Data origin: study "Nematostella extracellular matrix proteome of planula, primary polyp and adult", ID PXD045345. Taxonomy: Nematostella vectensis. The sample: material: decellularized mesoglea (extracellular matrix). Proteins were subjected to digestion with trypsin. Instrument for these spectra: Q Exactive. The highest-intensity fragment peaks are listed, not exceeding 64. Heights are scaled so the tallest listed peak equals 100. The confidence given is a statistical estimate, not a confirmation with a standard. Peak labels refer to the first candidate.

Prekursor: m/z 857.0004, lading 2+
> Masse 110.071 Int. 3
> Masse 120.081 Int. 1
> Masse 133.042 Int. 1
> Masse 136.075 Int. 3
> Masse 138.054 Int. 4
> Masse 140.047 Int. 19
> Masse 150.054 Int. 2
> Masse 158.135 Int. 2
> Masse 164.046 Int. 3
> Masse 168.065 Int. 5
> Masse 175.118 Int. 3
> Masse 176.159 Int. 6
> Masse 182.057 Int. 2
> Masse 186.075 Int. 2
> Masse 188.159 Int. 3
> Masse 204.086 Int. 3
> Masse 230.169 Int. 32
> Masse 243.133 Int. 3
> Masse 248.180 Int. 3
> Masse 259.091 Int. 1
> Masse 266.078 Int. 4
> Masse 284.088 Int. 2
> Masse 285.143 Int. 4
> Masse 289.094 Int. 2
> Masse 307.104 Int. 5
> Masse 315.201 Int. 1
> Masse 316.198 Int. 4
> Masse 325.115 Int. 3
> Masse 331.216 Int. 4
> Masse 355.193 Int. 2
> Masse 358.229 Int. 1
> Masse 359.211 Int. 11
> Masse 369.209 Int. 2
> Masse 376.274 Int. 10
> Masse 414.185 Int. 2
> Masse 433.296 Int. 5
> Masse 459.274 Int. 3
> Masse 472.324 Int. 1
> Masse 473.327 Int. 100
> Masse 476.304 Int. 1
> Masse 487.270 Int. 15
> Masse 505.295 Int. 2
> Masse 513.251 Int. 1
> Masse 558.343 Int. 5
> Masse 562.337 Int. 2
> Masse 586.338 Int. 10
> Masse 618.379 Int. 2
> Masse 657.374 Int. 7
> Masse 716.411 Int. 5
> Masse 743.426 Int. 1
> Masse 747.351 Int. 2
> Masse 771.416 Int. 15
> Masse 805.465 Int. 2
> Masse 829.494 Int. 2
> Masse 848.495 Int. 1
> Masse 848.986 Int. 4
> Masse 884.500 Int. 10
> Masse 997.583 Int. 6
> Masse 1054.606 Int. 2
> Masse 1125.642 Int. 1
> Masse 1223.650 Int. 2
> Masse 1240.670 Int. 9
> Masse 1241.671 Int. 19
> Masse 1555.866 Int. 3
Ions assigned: y(1) +K[TMT6plex] 376.274 | y(2) +P 473.327 | y(5) +GAD 716.411 | y(6) +I 829.494 | b(1) +[TMT6plex]-E 359.211 | b(2) +Q 487.270 | b(3) +V 586.338 | b(4) +A 657.374 | b(5) +N 771.416 | b(6) +L 884.500 | b(7) +I 997.583 | b(8) +G 1054.606 | b(9) +A 1125.642 | b(10) +D 1240.670 | b(10)-17 1223.650 | a(1) 331.216 | a(2) 459.274 | a(3) 558.343 | a(5) 743.426 | whole tag 230.169
Sequence: [TMT6plex]-EQVANLIGADPK[TMT6plex] 99%
Chemical formula: C70[13C]8H131N17[15N]2O23
Monoisotopic mass: 1711.9874 Da
Share of listed intensity explained: 64%
Bond coverage: 11 of 11
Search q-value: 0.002
Source protein: cysteine desulfurase (NEMVEDRAFT_v1g174585, A7SUT0)
Organism: Nematostella vectensis
Residues whose order the peaks leave open: none